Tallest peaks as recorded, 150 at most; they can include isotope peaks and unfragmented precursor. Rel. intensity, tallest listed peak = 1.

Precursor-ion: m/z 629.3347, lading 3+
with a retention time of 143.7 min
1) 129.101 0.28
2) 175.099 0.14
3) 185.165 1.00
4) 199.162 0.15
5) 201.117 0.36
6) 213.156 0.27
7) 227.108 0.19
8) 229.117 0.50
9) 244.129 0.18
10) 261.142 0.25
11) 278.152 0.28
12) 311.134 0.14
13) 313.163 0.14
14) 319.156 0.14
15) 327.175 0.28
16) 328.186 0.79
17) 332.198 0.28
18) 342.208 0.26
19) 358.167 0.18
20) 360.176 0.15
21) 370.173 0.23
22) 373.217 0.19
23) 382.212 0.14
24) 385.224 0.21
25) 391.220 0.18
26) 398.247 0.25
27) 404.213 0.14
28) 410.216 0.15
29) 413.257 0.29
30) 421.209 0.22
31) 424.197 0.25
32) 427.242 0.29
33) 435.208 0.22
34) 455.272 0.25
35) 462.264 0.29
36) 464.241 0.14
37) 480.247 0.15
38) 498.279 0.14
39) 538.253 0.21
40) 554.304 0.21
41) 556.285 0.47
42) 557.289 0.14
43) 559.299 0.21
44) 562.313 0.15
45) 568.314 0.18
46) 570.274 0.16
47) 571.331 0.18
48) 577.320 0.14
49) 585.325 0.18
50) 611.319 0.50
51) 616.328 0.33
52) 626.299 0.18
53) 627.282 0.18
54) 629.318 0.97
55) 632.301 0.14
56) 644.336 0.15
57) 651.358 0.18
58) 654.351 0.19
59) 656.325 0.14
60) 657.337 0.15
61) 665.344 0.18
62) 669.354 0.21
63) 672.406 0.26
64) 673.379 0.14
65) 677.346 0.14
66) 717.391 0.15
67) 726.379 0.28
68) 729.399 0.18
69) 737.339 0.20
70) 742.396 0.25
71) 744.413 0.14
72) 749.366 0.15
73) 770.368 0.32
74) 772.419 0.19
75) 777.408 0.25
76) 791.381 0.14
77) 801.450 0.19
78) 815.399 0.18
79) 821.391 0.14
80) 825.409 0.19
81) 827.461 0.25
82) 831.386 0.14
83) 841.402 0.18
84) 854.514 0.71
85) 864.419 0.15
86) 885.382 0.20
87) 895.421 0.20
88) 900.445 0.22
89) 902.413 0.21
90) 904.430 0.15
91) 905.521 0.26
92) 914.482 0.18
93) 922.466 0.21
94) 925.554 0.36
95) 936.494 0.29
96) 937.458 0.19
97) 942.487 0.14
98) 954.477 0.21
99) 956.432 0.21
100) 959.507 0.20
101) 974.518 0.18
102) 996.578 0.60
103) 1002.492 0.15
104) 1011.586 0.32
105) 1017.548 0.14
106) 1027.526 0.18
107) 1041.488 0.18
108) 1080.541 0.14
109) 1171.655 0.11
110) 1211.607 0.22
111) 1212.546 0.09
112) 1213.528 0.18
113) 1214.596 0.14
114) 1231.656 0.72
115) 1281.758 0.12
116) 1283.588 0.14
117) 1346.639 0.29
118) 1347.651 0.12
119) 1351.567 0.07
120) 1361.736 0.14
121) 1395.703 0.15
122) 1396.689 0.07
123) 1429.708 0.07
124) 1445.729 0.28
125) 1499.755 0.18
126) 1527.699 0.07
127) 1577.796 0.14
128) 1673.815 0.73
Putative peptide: VLDIVDPNDKTVDALMK
Certainty: confident
Mods: none
Molecular formula: C82H140N20O28S
Bonds covered: 9 of 16
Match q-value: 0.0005
Residues whose order the peaks leave open: V1-L2, P7-D9, T11-D13, A14-L15, M16-K17
Fragment assignments: [(129.101, "y1-H2O"), (185.165, "a2"), (213.156, "b2"), (278.152, "y2"), (328.186, "b3"), (462.264, "y4"), (559.299, "y5-H2O"), (616.328, "y11++"), (777.408, "y7"), (905.521, "y8"), (1214.596, "y11-NH3"), (1231.656, "y11"), (1346.639, "y12"), (1347.651, "y12 M+1"), (1445.729, "y13"), (1673.815, "y15")]

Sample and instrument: Digestion was done with trypsin. Spectra were acquired on TripleTOF 5600.